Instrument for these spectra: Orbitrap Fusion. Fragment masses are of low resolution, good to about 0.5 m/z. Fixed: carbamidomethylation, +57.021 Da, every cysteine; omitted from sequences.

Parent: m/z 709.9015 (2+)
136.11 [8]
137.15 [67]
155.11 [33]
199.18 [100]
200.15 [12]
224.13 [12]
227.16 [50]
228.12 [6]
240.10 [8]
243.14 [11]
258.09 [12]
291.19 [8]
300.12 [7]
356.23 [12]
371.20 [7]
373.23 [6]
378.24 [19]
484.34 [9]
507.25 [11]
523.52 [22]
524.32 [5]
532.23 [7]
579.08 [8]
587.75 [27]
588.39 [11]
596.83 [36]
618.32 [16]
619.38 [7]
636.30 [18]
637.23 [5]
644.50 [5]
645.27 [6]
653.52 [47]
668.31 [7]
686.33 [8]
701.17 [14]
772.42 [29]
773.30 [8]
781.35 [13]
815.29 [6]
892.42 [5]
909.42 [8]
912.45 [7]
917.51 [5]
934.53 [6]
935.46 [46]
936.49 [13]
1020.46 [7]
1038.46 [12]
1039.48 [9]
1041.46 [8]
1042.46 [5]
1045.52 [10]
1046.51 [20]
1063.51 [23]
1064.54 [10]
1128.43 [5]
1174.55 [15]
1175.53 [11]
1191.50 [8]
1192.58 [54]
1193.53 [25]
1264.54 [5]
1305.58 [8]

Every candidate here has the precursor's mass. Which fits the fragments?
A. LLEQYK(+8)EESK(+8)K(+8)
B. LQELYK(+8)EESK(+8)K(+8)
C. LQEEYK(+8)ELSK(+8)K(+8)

Answer: A

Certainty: 99%
Annotated peaks:
- y1, 155.11
- y2, 291.19
- y3, 378.24
- y4, 507.25
- y5, 636.30
- y6, 772.42
- y7, 935.46
- y8, 1063.51
- y8++, 532.23
- y9, 1192.58
- y9++, 596.83
- y10, 1305.58
- y10++, 653.52
- b2, 227.16
- b3, 356.23
- b4, 484.34
- b7, 912.45
- b8, 1041.46
- b9, 1128.43
- b10, 1264.54
- y1-H2O, 137.15
- y5-H2O, 618.32
- y7-H2O, 917.51
- y8-H2O, 1045.52
- y8-NH3, 1046.51
- y9-H2O, 1174.55
- y9-H2O++, 587.75
- y10-H2O++, 644.50
- a2, 199.18
- prec-H2O++, 701.17
- imm Y, 136.11
- y5 isotope, 637.23
- y6 isotope, 773.30
- y7 isotope, 936.49
- b8 isotope, 1042.46
- y8 isotope, 1064.54
- y9 isotope, 1193.53